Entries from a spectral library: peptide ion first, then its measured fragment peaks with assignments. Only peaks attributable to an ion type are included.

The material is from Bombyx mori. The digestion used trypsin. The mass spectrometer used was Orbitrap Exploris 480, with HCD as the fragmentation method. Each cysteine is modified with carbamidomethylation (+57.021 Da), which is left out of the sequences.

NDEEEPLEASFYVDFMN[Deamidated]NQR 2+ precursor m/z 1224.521
175.1202,176 = y1
183.1504,274 = int PL-CO
202.0836,76 = a2
211.1454,218 = int PL
213.0522,61 = b2-NH3
230.0786,504 = b2
241.0833,173 = int EE-H2O
245.0783,99 = int DE
259.0940,249 = int EE
303.1796,83 = y2
340.1890,359 = int EPL
341.1113,103 = b3-H2O
342.0936,112 = b3-NH3
359.1218,458 = b3
370.1274,90 = int EEE-H2O
374.1211,86 = int DEE
388.1372,132 = int EEE
411.2267,220 = int PLEA
417.2240,459 = y3
469.2136,65 = int ASFY
471.1386,110 = b4-NH3
488.1654,324 = b4
532.2502,170 = y4
599.1991,60 = b5-H2O
600.1863,67 = b5-NH3
617.2097,177 = b5
663.2930,175 = y5
810.3624,598 = y6
827.3458,73 = b7
925.3910,491 = y7
956.3896,81 = b8
1024.4620,349 = y8
1187.5254,482 = y9
1334.5973,313 = y10
1421.6277,631 = y11
1492.6663,647 = y12
1603.6969,69 = y13-H2O
1621.7108,340 = y13
1734.8004,106 = y14
1813.8480,63 = y15-H2O
1814.8315,87 = y15-NH3
1831.8490,999 = y15
1960.8928,112 = y16
Confidence: high

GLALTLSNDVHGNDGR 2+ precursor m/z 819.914
157.1342,82 = int LA-CO
171.1139,454 = b2
175.1201,160 = y1
185.1299,71 = int LA
187.1456,90 = int LT-CO
197.1299,144 = int LT-H2O
215.1405,151 = int LT
232.1420,509 = y2
242.1514,972 = b3
268.1665,101 = int ALT-H2O
286.1786,83 = int ALT
327.2413,93 = a4
355.2370,87 = b4
428.2895,80 = a5
438.2735,219 = b5-H2O
456.2848,187 = b5
518.2354,425 = y5
535.7332,70 = y10++
551.3627,75 = b6-H2O
592.2820,125 = y11++
642.8047,139 = y12++
655.2950,484 = y6
699.3481,61 = y13++
734.8619,72 = y14++
754.3657,385 = y7
869.3925,193 = y8
983.4369,380 = y9
1053.4480,164 = y10-NH3
1070.4683,999 = y10
1121.5977,62 = b11
1166.5339,88 = y11-NH3
1183.5533,622 = y11
1266.5862,77 = y12-H2O
1267.5801,88 = y12-NH3
1284.6018,767 = y12
1397.6882,151 = y13
Confidence: high

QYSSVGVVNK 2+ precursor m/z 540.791
129.1031,739 = y1-H2O
130.0872,258 = y1-NH3
136.0766,999 = immonium Y
147.1139,446 = y1
157.0979,61 = int VG
214.1198,63 = int VN
243.1471,56 = y2-H2O
244.1309,221 = y2-NH3
256.1671,95 = int VGV
261.1576,602 = y2
264.1361,393 = a2
274.1194,122 = b2-H2O
275.1035,176 = b2-NH3
292.1314,75 = b2
331.1639,77 = int SSVG
343.2019,91 = y3-NH3
360.2292,332 = y3
362.1367,111 = b3-NH3
516.3177,601 = y5
531.7855,196 = prec-H2O++
604.2763,286 = b6-H2O
615.3871,190 = y6
702.4223,206 = y7
789.4537,371 = y8
802.4175,95 = b8-H2O
917.4444,121 = b9-NH3
952.5213,56 = y9
Confidence: high